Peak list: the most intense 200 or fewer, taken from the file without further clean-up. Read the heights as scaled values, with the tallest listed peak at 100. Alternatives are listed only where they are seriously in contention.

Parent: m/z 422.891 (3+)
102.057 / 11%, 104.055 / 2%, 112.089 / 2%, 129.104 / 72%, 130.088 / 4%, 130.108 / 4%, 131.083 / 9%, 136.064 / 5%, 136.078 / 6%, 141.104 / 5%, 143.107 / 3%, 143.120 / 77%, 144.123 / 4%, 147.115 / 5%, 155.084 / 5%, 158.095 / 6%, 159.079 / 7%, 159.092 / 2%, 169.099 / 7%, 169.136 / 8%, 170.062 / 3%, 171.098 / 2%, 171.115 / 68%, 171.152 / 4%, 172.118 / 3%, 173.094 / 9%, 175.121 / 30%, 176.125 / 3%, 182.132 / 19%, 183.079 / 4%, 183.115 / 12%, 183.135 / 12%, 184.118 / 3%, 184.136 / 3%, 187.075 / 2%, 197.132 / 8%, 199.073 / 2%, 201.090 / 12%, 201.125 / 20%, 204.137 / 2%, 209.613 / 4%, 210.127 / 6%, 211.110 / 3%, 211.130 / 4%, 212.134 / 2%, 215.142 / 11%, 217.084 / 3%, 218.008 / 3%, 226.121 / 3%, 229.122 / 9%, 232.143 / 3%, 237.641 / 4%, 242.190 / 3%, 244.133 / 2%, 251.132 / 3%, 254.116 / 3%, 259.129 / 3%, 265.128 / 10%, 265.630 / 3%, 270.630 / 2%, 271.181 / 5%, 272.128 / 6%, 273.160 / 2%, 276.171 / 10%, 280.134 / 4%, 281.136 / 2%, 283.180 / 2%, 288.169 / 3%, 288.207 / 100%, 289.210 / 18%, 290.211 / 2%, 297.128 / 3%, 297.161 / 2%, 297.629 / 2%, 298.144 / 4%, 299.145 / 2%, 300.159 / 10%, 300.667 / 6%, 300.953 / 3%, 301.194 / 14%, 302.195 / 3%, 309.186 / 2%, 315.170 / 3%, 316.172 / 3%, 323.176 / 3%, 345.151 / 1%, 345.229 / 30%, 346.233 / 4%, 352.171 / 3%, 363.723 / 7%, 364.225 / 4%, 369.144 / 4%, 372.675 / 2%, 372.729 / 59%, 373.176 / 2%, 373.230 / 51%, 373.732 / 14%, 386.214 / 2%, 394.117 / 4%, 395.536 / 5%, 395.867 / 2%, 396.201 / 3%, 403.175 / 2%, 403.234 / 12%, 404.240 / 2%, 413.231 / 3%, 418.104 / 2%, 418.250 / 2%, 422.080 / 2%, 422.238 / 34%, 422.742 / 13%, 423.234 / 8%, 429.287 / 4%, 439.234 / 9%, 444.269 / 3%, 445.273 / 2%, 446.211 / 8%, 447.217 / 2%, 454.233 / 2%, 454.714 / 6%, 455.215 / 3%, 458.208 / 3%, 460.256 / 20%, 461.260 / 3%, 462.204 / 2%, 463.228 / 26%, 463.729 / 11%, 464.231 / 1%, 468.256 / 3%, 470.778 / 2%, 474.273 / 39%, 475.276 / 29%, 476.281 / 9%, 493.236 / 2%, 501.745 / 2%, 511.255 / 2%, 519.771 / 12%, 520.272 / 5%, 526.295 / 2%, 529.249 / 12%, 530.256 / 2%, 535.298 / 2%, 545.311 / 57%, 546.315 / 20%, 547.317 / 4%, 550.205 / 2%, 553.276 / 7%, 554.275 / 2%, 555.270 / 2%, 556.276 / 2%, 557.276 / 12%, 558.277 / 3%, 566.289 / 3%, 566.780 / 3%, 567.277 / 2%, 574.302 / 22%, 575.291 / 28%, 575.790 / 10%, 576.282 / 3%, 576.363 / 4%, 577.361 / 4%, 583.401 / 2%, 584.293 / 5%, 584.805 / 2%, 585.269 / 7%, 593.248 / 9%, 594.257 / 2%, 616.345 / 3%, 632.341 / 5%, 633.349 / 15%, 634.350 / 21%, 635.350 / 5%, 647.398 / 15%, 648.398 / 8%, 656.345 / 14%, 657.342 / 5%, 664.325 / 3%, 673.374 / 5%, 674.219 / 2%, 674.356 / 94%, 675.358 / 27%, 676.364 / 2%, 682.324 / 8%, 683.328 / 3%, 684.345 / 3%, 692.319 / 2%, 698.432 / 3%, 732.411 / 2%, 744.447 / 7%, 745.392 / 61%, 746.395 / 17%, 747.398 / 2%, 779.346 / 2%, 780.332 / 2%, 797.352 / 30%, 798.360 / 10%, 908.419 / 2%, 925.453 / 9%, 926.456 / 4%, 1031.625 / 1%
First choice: VEIKDENYTR, probable
Formula: C54H87N15O20 | Bond coverage: 9 of 9 | Source protein: 23S rRNA (Uracil(1939)-C(5))-methyltransferase RlmD (rlmD, A0AAW9JQC8) | Taxon: Carnobacterium maltaromaticum | Neutral mass: 1265.651 Da
Annotation: 102.057 [immonium E], 112.089 [immonium R-NH3], 136.078 [immonium Y], 158.095 [y1-NH3], 175.121 [y1], 176.125 [y1 13C], 201.125 [a2], 211.110 [b2-H2O], 229.122 [b2], 276.171 [y2], 439.234 [y3], 454.714 [y7-NH3²⁺], 455.215 [y7-NH3²⁺ 13C], 463.228 [y7²⁺], 463.729 [y7²⁺ 13C], 464.231 [y7²⁺ 13C2], 511.255 [y8-NH3²⁺], 519.771 [y8²⁺], 520.272 [y8²⁺ 13C], 553.276 [y4], 554.275 [y4 13C], 575.291 [y9-H2O²⁺], 575.790 [y9-H2O²⁺ 13C], 584.293 [y9²⁺], 682.324 [y5], 683.328 [y5 13C], 779.346 [y6-H2O], 780.332 [y6-NH3], 797.352 [y6], 798.360 [y6 13C], 908.419 [y7-NH3], 925.453 [y7], 926.456 [y7 13C]
Probable co-eluting peptide: VAEAADLR, charge 2, m/z 422.74; its peaks: 171.115 [b2], 288.207 [y2], 300.159 [b3], 403.234 [y3], 474.273 [y4], 545.311 [y5], 674.356 [y6], 745.392 [y7]

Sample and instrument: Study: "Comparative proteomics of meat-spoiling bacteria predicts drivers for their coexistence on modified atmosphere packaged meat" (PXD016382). Recorded for this sample: material: bacterial cells; medium: meat simulation medium; time: exponential growth phase. The digesting enzyme was trypsin. Instrument: Q Exactive HF-X (fragmentation by HCD).